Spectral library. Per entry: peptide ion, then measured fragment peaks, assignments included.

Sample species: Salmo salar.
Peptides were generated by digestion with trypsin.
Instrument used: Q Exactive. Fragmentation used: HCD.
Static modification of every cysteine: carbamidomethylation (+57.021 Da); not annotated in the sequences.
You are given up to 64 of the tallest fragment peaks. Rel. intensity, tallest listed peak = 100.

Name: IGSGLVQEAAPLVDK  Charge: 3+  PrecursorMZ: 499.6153
101.071	46	Imm-Q
102.055	26	Imm-E
104.053	11	?
110.072	55	?
120.081	100	?
129.102	50	y1-H2O
130.050	10	?
130.086	32	y1-NH3
136.076	88	?
143.118	35	a2
147.113	48	y1
157.133	11	?
171.113	28	b2
175.087	10	?
175.119	11	?
183.149	34	?
203.117	24	?
211.144	46	?
217.082	11	?
228.134	17	?
240.134	13	b3-H2O
241.081	12	?
248.161	9	?
251.150	11	?
258.109	19	?
258.144	12	b3
262.140	48	y2
267.116	54	?
279.134	11	?
282.181	12	internal APL
286.176	50	y5++
287.173	28	a4
297.156	13	b4-H2O
310.213	20	internal PLV
312.120	11	?
314.133	13	?
315.167	32	b4
345.212	19	?
359.193	16	?
361.208	26	y3
367.246	10	?
386.240	12	?
396.225	12	?
400.255	20	a5
410.288	26	?
414.235	18	?
425.238	21	internal PLVD
427.217	11	?
428.252	26	b5
438.283	34	?
474.293	10	y4
476.759	20	y9-H2O++
509.308	9	b6-H2O
527.319	9	b6
557.354	9	?
571.346	88	y5
585.346	13	?
642.379	22	y6
697.426	15	?
704.364	34	?
713.424	24	y7
814.457	25	?
829.410	10	?
842.453	16	?
Match confidence: confident

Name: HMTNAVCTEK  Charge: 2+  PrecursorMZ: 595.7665
102.055	3	Imm-E
110.071	100	Imm-H
120.081	2	?
129.102	20	y1-H2O
130.086	12	y1-NH3
133.043	8	Imm-C(cam)
138.066	7	?
147.113	16	y1
148.087	6	?
149.023	2	?
153.065	2	?
166.061	3	?
176.082	4	?
193.108	69	?
196.090	2	?
216.098	3	internal TN
221.103	3	?
233.096	2	internal MT
239.094	2	?
240.134	7	?
241.112	16	a2
252.080	3	?
258.145	10	y2-H2O
262.085	2	internal CT
269.106	64	b2
276.155	9	y2
278.119	2	b5++
285.009	3	?
285.155	2	internal NAV
287.008	2	?
287.136	8	internal TNA
299.061	2	?
308.117	5	?
327.656	2	b6++
341.182	2	?
355.070	3	?
357.069	4	?
359.192	2	y3-H2O
370.152	2	b3
373.118	3	internal CTE-H2O
377.203	9	y3
386.202	4	internal TNAV
391.128	2	internal CTE
411.185	2	?
418.175	5	internal MTNA
484.198	2	b4
527.238	3	y9++
537.232	22	y4
555.236	14	b5
586.762	8	p-H2O++
626.303	3	a6
636.300	8	y5
637.291	2	?
654.302	10	b6
707.334	4	y6
723.323	2	?
804.357	2	y7-NH3
821.379	6	y7
897.359	2	b8-H2O
904.414	4	y8-H2O
922.429	30	y8
1035.463	2	y9-H2O
1053.472	15	y9
1054.463	4	?
Match confidence: confident

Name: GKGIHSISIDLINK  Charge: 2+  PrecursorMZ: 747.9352
102.055	9	?
104.053	10	?
110.072	30	Imm-H
120.081	19	?
129.102	86	y1-H2O
130.086	19	y1-NH3
133.043	9	?
136.076	10	?
143.082	9	?
147.113	44	y1
148.061	8	?
155.081	7	?
159.091	8	?
171.076	26	?
171.112	11	internal GI
173.092	23	?
175.119	16	?
177.102	9	?
186.123	21	b2
201.087	12	?
201.123	8	internal SI
209.092	14	?
226.118	31	b3-NH3
228.135	7	internal IN
229.118	9	internal ID
243.145	15	b3
244.129	28	y2-NH3
251.150	7	internal IH
261.156	100	y2
263.086	11	?
299.098	9	?
316.150	11	internal SID
318.146	8	?
327.202	9	?
328.233	22	a4
356.228	9	b4
374.240	18	y3
465.292	11	a5
487.322	21	y4
493.287	27	b5
504.780	28	b10++
561.320	21	b11++
570.324	15	y10++
580.319	9	b6
617.858	7	b12++
642.667	10	?
653.322	8	?
665.407	8	a7
675.396	8	b7-H2O
693.403	11	b7
709.823	9	?
731.371	22	?
731.710	9	?
740.399	8	?
802.463	16	y7
914.473	8	?
915.543	7	y8
1002.578	25	y9
1003.541	14	?
1008.548	29	b10
1121.636	30	b11
1122.620	16	y10-NH3
1139.633	12	y10
1234.697	19	b12
Match confidence: confident

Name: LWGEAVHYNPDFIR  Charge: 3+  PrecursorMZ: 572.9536
102.718	3	?
110.071	41	Imm-H
113.107	9	?
120.081	5	Imm-F
129.103	3	?
130.065	10	?
132.081	16	?
136.076	7	Imm-Y
141.091	4	?
141.102	100	?
143.118	4	?
155.092	3	?
159.077	6	internal GE-CO
159.091	32	Imm-W
166.061	4	?
170.060	11	?
173.128	14	?
175.118	23	y1
187.071	20	internal GE
187.086	24	?
201.123	6	?
213.087	4	internal PD
220.108	3	?
227.080	2	?
227.154	5	?
229.118	3	?
237.134	6	internal VH
258.108	34	internal GEA
272.175	39	a2
273.134	7	internal HY-CO
300.171	13	b2
301.129	8	internal HY
324.235	3	?
329.182	6	?
357.175	4	internal GEAV
373.149	3	internal WGE
397.162	5	?
415.171	5	internal HYN
435.270	26	y3
444.189	3	internal WGEA
449.214	3	?
466.239	10	?
494.233	10	?
529.583	3	?
531.260	28	y8++
550.297	3	y4
580.793	6	y9++
616.311	5	y10++
629.305	4	?
647.349	25	y5
657.300	5	?
680.323	3	?
680.840	3	y11++
709.345	24	y12++
744.359	3	y6-NH3
761.393	28	y6
771.336	5	?
802.386	10	y13++
802.874	3	?
843.380	3	?
924.455	49	y7
943.540	3	?
1061.512	32	y8
1160.583	4	y9
Match confidence: confident

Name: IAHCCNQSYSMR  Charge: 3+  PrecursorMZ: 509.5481
101.071	16	Imm-Q
110.072	53	Imm-H
120.081	36	?
129.102	21	?
133.043	18	Imm-C(cam)
136.076	79	Imm-Y
143.081	7	?
147.113	14	?
157.133	15	a2
158.093	13	y1-NH3
159.113	11	?
171.113	11	?
173.128	11	?
175.119	76	y1
181.109	10	internal AH-CO
183.113	10	?
185.128	12	b2
187.107	7	?
191.085	11	internal SM-CO
209.104	26	internal AH
209.127	7	?
219.079	8	internal SM
223.108	19	?
289.133	9	y2-NH3
298.098	16	internal HC
298.158	8	?
306.159	15	y2
307.630	10	?
310.634	12	?
322.188	19	b3
324.631	15	?
327.168	9	?
333.149	13	?
338.136	7	internal SYS
350.619	9	?
356.138	13	?
364.651	9	?
371.190	14	?
376.166	7	y3-NH3
377.173	12	y6-H2O++
378.606	7	?
378.648	28	b6++
387.162	17	?
393.191	79	y3
412.205	12	?
455.170	13	?
474.269	7	?
475.154	10	?
513.250	7	?
556.180	8	?
556.257	83	y4
613.346	9	?
621.778	9	?
642.248	12	b5
643.289	100	y5
684.315	21	?
736.299	7	?
754.315	16	y6-NH3
756.293	12	b6
771.346	10	y6
777.370	17	?
913.381	19	?
1042.428	9	?
1188.419	8	y9-NH3
Match confidence: confident